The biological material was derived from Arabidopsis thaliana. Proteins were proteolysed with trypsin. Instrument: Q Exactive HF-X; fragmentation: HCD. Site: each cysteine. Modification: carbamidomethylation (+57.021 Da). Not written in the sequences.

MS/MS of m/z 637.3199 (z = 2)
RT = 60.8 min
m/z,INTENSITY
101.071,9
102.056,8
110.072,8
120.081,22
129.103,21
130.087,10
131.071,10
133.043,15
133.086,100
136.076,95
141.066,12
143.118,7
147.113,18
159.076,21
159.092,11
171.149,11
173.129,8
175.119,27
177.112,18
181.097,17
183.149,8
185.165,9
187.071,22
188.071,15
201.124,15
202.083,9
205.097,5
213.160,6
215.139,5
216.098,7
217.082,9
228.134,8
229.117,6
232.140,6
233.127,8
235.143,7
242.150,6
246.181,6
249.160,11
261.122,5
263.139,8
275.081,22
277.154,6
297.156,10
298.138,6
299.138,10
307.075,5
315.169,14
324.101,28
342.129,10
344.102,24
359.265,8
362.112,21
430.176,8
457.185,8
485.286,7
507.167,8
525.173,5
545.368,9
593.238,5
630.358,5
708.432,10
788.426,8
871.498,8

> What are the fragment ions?
147.11 [y1 +K], 246.18 [y2 +V], 359.27 [y3 +L], 545.37 [y5 +SV], 708.43 [y6 +Y], 871.50 [y7 +Y], 187.07 [b2 +GE], 129.10 [y1-H2O], 130.09 [y1-NH3], 159.08 [a2], 102.06 [Imm-E], 136.08 [Imm-Y]

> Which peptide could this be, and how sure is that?
1) GETDYYSVLVK, probability 0.99